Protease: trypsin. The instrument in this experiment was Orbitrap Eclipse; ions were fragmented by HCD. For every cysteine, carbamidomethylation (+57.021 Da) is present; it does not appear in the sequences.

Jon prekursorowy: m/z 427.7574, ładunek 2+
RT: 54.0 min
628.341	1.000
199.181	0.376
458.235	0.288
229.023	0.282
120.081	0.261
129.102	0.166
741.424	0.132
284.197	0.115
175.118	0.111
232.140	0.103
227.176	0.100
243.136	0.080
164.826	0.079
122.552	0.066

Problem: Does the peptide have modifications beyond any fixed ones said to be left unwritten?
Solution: No reportable modification.

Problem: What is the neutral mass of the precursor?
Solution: 853.500 Da, which is the difference m/z − 1.00728 multiplied by 2.

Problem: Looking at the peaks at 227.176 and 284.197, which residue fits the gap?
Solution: The peaks are 57.021 apart, matching glycine (G) with residue mass 57.021.

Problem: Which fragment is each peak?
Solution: y1+ (175.118); a2+ (199.181); b2+ (227.176); y2+ (232.140); b3+ (284.197); y4+ (458.235); y6+ (628.341); y7+ (741.424)

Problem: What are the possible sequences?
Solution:
1. LIGLPEGR (prob. 0.99)

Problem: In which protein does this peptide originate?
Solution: Probable E3 ubiquitin-protein ligase HERC1 (HERC1, Q15751), residues 4268 to 4275.

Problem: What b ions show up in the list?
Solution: b2 and b3.

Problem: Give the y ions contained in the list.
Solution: y1, y2, y4, y6 and y7.

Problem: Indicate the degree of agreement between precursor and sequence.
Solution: The calculated m/z comes out at 427.7584, for an error of -2.2 ppm.